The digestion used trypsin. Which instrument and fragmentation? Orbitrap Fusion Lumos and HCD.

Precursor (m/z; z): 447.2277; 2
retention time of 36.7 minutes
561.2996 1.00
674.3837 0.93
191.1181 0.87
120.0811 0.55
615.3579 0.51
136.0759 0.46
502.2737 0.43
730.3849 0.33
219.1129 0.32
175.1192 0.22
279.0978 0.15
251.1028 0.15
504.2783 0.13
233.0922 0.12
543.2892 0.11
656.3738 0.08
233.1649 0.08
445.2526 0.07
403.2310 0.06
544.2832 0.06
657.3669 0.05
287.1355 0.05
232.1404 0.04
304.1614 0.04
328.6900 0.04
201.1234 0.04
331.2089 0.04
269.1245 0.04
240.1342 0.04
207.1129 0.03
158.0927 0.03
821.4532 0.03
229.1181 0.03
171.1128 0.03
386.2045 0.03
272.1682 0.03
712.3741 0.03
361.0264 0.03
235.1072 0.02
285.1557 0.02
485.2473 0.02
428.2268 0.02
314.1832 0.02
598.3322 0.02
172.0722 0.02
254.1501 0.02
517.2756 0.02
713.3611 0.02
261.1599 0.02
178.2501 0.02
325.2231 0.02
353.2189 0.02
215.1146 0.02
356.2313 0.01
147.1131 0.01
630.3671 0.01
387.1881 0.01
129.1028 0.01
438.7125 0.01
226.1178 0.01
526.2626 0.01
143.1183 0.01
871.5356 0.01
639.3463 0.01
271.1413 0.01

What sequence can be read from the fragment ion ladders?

Taking the precursor at m/z 447.2277 with its charge of 2+, we get a neutral mass of 892.441 Da.

Stepping through the y ions from the C-terminus, beginning from water plus a proton (19.018):
y1 175.1192: +156.1014 = R
y2 232.1404: +57.0212 = G
y3 331.2089: +99.0685 = V
y4 445.2526: +114.0437 = N
y5 502.2737: +57.0211 = G
y6 615.3579: +113.0842 = L/I
y7 730.3849: +115.0270 = D
From the final y ion to the full peptide (MH+): 163.06 = Y

matched_peptide = YDLGNVGR; calculated_mass = 892.440 Da. These steps cannot tell L from I.

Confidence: 0.99
Peak assignments: 615.3579: y(6); 136.0759: Y immonium; 502.2737: y(5); 730.3849: y(7); 175.1192: y(1); 279.0978: b(2); 251.1028: a(2); 445.2526: y(4); 232.1404: y(2); 331.2089: y(3); 158.0927: y(1)-17; 712.3741: y(7)-18; 285.1557: int(LGN); 485.2473: y(5)-17; 428.2268: y(4)-17; 314.1832: y(3)-17; 598.3322: y(6)-17; 713.3611: y(7)-17; 215.1146: y(2)-17; 438.7125: precursor-17(2+); 271.1413: int(GNV)
Probable second peptide in the scan: AFLGTVER, 2+, precursor 446.75. Ions: 219.1129: b(2); 304.1614: y(2); 403.2310: y(3); 504.2783: y(4); 561.2996: y(5); 674.3837: y(6); 821.4532: y(7)